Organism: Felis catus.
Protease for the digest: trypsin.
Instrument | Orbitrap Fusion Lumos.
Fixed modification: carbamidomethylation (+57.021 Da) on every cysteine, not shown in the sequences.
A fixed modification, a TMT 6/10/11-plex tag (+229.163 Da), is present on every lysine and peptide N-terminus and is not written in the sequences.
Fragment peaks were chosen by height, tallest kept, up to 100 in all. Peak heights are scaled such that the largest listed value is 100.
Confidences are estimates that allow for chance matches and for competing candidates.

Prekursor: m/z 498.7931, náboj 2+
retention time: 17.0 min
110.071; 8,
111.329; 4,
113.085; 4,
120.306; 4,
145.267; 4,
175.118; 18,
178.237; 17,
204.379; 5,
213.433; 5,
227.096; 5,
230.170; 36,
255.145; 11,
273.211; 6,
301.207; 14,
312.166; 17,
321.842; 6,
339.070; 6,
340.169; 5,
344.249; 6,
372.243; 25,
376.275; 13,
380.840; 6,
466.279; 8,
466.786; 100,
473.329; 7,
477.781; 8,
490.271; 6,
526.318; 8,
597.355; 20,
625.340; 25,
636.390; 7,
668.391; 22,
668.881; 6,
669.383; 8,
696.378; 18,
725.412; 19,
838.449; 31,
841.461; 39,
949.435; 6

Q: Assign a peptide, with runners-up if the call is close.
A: AAPGAAGPR (prob. 99%)

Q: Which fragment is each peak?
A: 175.118: y1, 230.170: intact tag, 255.145: y2-NH3, 273.211: a1, 301.207: b1, 312.166: y3-NH3, 344.249: a2, 372.243: b2, 526.318: b4, 597.355: b5, 625.340: y7, 668.391: b6, 696.378: y8, 725.412: b7

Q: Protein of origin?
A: H15 domain-containing protein (H1-10, A0ABI7WWL9), residues 147 to 155.

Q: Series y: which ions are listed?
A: y1, y7 and y8.